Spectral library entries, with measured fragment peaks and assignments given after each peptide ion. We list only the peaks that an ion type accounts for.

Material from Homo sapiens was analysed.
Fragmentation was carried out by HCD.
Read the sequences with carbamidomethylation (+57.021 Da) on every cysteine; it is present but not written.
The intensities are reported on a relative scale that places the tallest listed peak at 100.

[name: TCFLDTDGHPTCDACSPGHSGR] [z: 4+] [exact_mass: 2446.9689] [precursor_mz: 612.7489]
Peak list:
> 234.090 (rel. int. 21) a2
> 262.086 (rel. int. 82) b2
> 305.657 (rel. int. 39) y6²⁺
> 319.176 (rel. int. 13) y3
> 409.154 (rel. int. 25) b3
> 456.232 (rel. int. 10) y4
> 464.707 (rel. int. 9) y9²⁺
> 513.254 (rel. int. 22) y5
> 602.235 (rel. int. 9) y11²⁺
> 610.306 (rel. int. 100) y6
> 642.920 (rel. int. 24) y18³⁺
> 680.612 (rel. int. 20) y19³⁺
> 697.339 (rel. int. 37) y7
> 701.286 (rel. int. 39) y13²⁺
> 701.786 (rel. int. 42) y13²⁺ iso1
> 729.640 (rel. int. 16) y20³⁺
> 729.971 (rel. int. 25) y20³⁺ iso1
> 798.323 (rel. int. 10) y15²⁺
> 857.367 (rel. int. 21) y8
> 906.360 (rel. int. 11) y17²⁺
> 906.860 (rel. int. 13) y17²⁺ iso1
> 928.406 (rel. int. 13) y9
> 954.873 (rel. int. 9) y18-H2O²⁺
> 955.366 (rel. int. 12) y18-NH3²⁺
> 963.874 (rel. int. 41) y18²⁺
> 1401.565 (rel. int. 30) y13
Confidence in the match: 99%

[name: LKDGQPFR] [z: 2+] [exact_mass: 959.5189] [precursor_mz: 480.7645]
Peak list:
> 120.081 (rel. int. 2) immonium F
> 175.119 (rel. int. 6) y1
> 217.133 (rel. int. 1) int. PF-CO
> 225.159 (rel. int. 3) b2-NH3
> 226.118 (rel. int. 2) int. QP
> 242.185 (rel. int. 7) b2
> 244.128 (rel. int. 1) int. KD
> 245.128 (rel. int. 1) int. PF
> 301.113 (rel. int. 1) int. DGQ
> 357.212 (rel. int. 4) b3
> 402.212 (rel. int. 8) y3-NH3
> 415.218 (rel. int. 2) y7-H2O²⁺
> 415.710 (rel. int. 6) y7-NH3²⁺
> 419.238 (rel. int. 16) y3
> 424.223 (rel. int. 28) y7²⁺
> 471.761 (rel. int. 1) prec-H2O²⁺
> 542.293 (rel. int. 1) b5
> 547.297 (rel. int. 2) y4
> 604.318 (rel. int. 40) y5
> 701.333 (rel. int. 1) y6-H2O
> 702.321 (rel. int. 3) y6-NH3
> 719.344 (rel. int. 100) y6
> 847.439 (rel. int. 8) y7
Confidence in the match: 99%

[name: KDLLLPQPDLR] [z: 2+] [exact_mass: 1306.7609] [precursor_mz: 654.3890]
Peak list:
> 158.093 (rel. int. 2) y1-NH3
> 175.119 (rel. int. 13) y1
> 199.181 (rel. int. 4) int. LL-CO
> 201.124 (rel. int. 4) int. DL-CO
> 213.088 (rel. int. 2) int. PD
> 226.119 (rel. int. 19) b2-H2O
> 227.103 (rel. int. 6) b2-NH3
> 227.176 (rel. int. 5) int. LL
> 229.119 (rel. int. 7) int. DL
> 244.130 (rel. int. 26) b2
> 271.177 (rel. int. 5) y2-NH3
> 288.203 (rel. int. 96) y2
> 326.172 (rel. int. 2) int. PDL
> 339.203 (rel. int. 14) b3-H2O
> 342.203 (rel. int. 9) int. DLL
> 357.214 (rel. int. 26) b3
> 438.199 (rel. int. 3) int. PQPD
> 442.303 (rel. int. 6) a4
> 452.288 (rel. int. 8) b4-H2O
> 453.275 (rel. int. 3) b8²⁺
> 455.288 (rel. int. 2) int. DLLL
> 470.299 (rel. int. 15) b4
> 483.257 (rel. int. 7) y4-NH3
> 500.284 (rel. int. 6) y4
> 551.281 (rel. int. 2) int. PQPDL
> 555.388 (rel. int. 9) a5
> 565.373 (rel. int. 3) b5-H2O
> 583.383 (rel. int. 13) b5
> 628.340 (rel. int. 2) y5
> 708.369 (rel. int. 3) y6-NH3
> 725.395 (rel. int. 100) y6
> 838.480 (rel. int. 24) y7
> 951.566 (rel. int. 14) y8
> 1020.575 (rel. int. 3) b9
> 1064.648 (rel. int. 7) y9
> 1179.677 (rel. int. 6) y10
Confidence in the match: 99%

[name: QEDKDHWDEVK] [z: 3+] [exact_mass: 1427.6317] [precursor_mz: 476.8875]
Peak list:
> 110.072 (rel. int. 9) immonium H
> 129.103 (rel. int. 45) y1-H2O
> 130.087 (rel. int. 28) y1-NH3
> 147.114 (rel. int. 41) y1
> 159.092 (rel. int. 27) immonium W
> 241.083 (rel. int. 9) b2-NH3
> 246.182 (rel. int. 47) y2
> 355.126 (rel. int. 8) b3-H2O
> 357.216 (rel. int. 7) y3-H2O
> 368.156 (rel. int. 10) b6-H2O²⁺
> 368.654 (rel. int. 13) b6-NH3²⁺
> 375.224 (rel. int. 7) y3
> 407.203 (rel. int. 8) y6²⁺
> 431.158 (rel. int. 7) int. WDE
> 461.693 (rel. int. 6) b7-NH3²⁺
> 470.883 (rel. int. 44) prec-H2O³⁺
> 471.215 (rel. int. 100) prec-NH3³⁺
> 490.254 (rel. int. 20) y4
> 518.711 (rel. int. 9) b8-H2O²⁺
> 519.207 (rel. int. 35) b8-NH3²⁺
> 528.762 (rel. int. 6) y8²⁺
> 583.234 (rel. int. 23) b9-H2O²⁺
> 583.730 (rel. int. 42) b9-NH3²⁺
> 586.276 (rel. int. 9) y9²⁺
> 599.236 (rel. int. 8) b5-NH3
> 632.769 (rel. int. 8) b10-H2O²⁺
> 633.271 (rel. int. 9) b10-H2O²⁺ iso1
> 641.787 (rel. int. 6) y10-H2O²⁺
> 642.281 (rel. int. 7) y10-NH3²⁺
> 676.332 (rel. int. 25) y5
> 736.288 (rel. int. 17) b6-NH3
> 1166.450 (rel. int. 6) b9-NH3
Confidence in the match: 99%

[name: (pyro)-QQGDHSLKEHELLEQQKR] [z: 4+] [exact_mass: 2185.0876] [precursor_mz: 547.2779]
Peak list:
> 175.118 (rel. int. 62) y1
> 240.097 (rel. int. 36) b2
> 258.144 (rel. int. 17) int. KE
> 271.656 (rel. int. 22) y4-NH3²⁺
> 303.213 (rel. int. 32) y2
> 335.684 (rel. int. 17) y5-H2O²⁺
> 394.217 (rel. int. 34) y9³⁺
> 401.234 (rel. int. 23) y6²⁺
> 431.270 (rel. int. 36) y3
> 457.772 (rel. int. 17) y7²⁺
> 522.293 (rel. int. 32) y8²⁺
> 542.306 (rel. int. 17) y4-NH3
> 542.775 (rel. int. 52) prec-H2O⁴⁺
> 543.023 (rel. int. 100) prec-NH3⁴⁺
> 543.272 (rel. int. 86) prec-NH3⁴⁺ iso1
> 549.201 (rel. int. 19) b5
> 559.329 (rel. int. 47) y4
> 572.261 (rel. int. 21) b10²⁺
> 590.823 (rel. int. 32) y9²⁺
> 592.323 (rel. int. 31) y14³⁺
> 636.779 (rel. int. 38) b11²⁺
> 649.670 (rel. int. 20) y16³⁺
> 693.322 (rel. int. 49) b12²⁺
> 749.864 (rel. int. 22) b13²⁺
> 750.369 (rel. int. 22) b13²⁺ iso1
> 801.460 (rel. int. 29) y6
> 814.389 (rel. int. 25) b14²⁺
Confidence in the match: 99%

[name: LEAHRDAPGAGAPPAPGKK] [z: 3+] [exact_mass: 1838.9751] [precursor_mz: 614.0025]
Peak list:
> 110.071 (rel. int. 3) immonium H
> 129.103 (rel. int. 13) y1-H2O
> 130.087 (rel. int. 3) y1-NH3
> 147.113 (rel. int. 4) y1
> 186.124 (rel. int. 3) int. GK
> 215.140 (rel. int. 12) a2
> 226.118 (rel. int. 3) b4²⁺
> 243.134 (rel. int. 12) b2
> 266.150 (rel. int. 9) int. APP
> 283.178 (rel. int. 21) int. PGK
> 299.192 (rel. int. 3) y6²⁺
> 347.717 (rel. int. 68) y7²⁺
> 354.177 (rel. int. 8) int. PGAGA
> 361.684 (rel. int. 3) b6²⁺
> 397.202 (rel. int. 15) b7²⁺
> 429.284 (rel. int. 36) y4
> 474.238 (rel. int. 14) b9²⁺
> 500.321 (rel. int. 4) y5
> 509.760 (rel. int. 17) b10²⁺
> 524.297 (rel. int. 3) y12²⁺
> 538.270 (rel. int. 60) b11²⁺
> 548.320 (rel. int. 15) int. PPAPGK
> 573.789 (rel. int. 40) b12²⁺
> 597.376 (rel. int. 36) y6
> 694.427 (rel. int. 100) y7
> 722.365 (rel. int. 7) b6
> 763.916 (rel. int. 3) y16²⁺
> 793.400 (rel. int. 16) b7
> 799.435 (rel. int. 21) y17²⁺
> 822.492 (rel. int. 14) y9
> 863.955 (rel. int. 3) y18²⁺
> 947.473 (rel. int. 3) b9
> 950.544 (rel. int. 8) y11
> 1018.509 (rel. int. 4) b10
> 1075.536 (rel. int. 9) b11
> 1118.572 (rel. int. 15) a12
> 1146.570 (rel. int. 30) b12
Confidence in the match: 99%